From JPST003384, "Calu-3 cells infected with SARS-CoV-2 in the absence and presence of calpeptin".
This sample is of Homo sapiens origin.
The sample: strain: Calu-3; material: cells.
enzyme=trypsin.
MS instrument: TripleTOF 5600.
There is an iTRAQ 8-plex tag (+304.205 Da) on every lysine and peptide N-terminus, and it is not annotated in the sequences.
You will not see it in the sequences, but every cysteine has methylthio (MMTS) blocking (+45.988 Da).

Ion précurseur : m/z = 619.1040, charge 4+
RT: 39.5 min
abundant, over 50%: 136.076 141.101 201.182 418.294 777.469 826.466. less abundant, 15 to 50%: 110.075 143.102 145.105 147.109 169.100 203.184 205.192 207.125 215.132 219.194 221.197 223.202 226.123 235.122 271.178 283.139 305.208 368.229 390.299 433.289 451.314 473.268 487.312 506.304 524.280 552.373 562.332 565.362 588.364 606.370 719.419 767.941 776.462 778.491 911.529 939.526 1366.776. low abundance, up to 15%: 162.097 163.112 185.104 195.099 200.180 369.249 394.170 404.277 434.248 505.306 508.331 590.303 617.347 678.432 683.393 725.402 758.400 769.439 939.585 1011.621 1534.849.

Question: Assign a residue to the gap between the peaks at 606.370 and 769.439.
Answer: The residue matching the gap of 163.069 is tyrosine (Y), residue mass 163.063.

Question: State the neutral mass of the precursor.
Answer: Neutral mass: 2472.387 Da; formula: (m/z − 1.00728) × 4.

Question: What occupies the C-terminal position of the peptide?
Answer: It is lysine (K).

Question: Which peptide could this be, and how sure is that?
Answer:
#1 ISTYGLPAGGIQPHPQTK - secure

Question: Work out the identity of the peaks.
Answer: imm(Y) 136.076 | int(PAGG) 283.139 | a1 390.299 | b1 418.294 | y1 451.314 | b2-18 487.312 | y6^2 506.304 | int(PAGGIQ) 524.280 | y2 552.373 | b3-18 588.364 | b3 606.370 | y11^2 719.419 | y12^2 767.941 | b4 769.439 | y4 777.469 | b5 826.466 | y10 1366.776 | y12 1534.849

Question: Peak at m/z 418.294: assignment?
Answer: The ion b1 accounts for m/z 418.294: the first residue (I), charge 1+.

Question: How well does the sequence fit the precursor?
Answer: We calculate m/z 619.1060, so the error is -3.3 ppm.